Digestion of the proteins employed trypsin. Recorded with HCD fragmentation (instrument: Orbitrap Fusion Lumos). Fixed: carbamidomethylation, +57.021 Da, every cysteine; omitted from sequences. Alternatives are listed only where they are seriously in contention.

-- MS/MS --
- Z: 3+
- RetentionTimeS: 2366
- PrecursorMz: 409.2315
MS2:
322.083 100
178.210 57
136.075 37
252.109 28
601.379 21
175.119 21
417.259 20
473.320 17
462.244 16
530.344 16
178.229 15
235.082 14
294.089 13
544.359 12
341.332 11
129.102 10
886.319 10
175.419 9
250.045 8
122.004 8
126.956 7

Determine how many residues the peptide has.
9 amino acid residues.

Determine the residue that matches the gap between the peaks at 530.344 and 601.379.
That is a gap of 71.035, so it matches alanine (A) (residue mass 71.037).

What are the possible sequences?
NHPLYALK[+114.0429]R
Assignment confidence: near certain

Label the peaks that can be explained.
{"imm Y": 136.08, "y1": 175.12, "b2-NH3": 235.08, "b2": 252.11, "y2": 417.26, "b4": 462.24, "y3": 530.34, "y4": 601.38}